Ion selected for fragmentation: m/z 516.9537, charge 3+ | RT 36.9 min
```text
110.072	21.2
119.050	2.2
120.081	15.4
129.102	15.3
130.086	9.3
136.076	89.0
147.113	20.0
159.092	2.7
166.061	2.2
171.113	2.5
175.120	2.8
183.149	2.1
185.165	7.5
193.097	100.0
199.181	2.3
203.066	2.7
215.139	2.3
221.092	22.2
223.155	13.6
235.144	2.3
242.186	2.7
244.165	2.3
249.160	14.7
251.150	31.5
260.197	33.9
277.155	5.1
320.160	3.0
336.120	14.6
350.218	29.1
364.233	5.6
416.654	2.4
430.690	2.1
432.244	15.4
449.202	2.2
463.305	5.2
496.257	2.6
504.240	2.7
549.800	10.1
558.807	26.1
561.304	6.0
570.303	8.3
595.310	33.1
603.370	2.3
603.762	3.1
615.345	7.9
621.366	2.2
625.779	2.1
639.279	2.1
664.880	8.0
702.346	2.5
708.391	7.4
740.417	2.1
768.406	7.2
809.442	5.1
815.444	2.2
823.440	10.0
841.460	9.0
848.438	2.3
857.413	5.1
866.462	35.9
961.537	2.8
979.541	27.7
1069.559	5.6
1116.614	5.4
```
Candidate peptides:
1. GYVLHIGTIYGDLK	99%
PTMs: none; Chemical formula: C73H113N17O20; Error: +2.9 ppm; Intensity explained: 87%; Protein match: Alanine--tRNA ligase, cytoplasmic (AARS1, P49588); Location: 571-584; Taxon: Homo sapiens; Precursor neutral mass: 1547.839 Da; Residues the ladder does not order: G1-Y2, G11-D12
Fragment matches: 147.11 = y1 | 260.20 = y2 | 432.24 = y4 | 595.31 = y5 | 708.39 = y6 | 809.44 = y7 | 866.46 = y8 | 979.54 = y9 | 1116.61 = y10 | 558.81 = y10(2+) | 615.35 = y11(2+) | 664.88 = y12(2+) | 221.09 = b2 | 320.16 = b3 | 570.30 = b5 | 740.42 = b7 | 841.46 = b8 | 129.10 = y1-H2O | 130.09 = y1-NH3 | 242.19 = y2-H2O | 848.44 = y8-H2O | 961.54 = y9-H2O | 549.80 = y10-H2O(2+) | 823.44 = b8-H2O | 193.10 = a2 | 171.11 = int(IG) | 215.14 = int(TI) | 223.16 = int(LH-CO) | 249.16 = int(IY-CO) | 251.15 = int(LH) | 277.16 = int(IY) | 336.12 = int(YGD) | 350.22 = int(VLH) | 364.23 = int(LHI) | 449.20 = int(IYGD) | 463.31 = int(VLHI) | 110.07 = Imm-H | 136.08 = Imm-Y

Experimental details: Species sampled: Homo sapiens. Conditions of this sample: run type: fraction series; strain: Hep3B; material: cells; health: hepatocellular carcinoma; method: Q Exactive, data-dependent LC-MS/MS; fraction: fraction 13. The spectra were recorded with HCD fragmentation.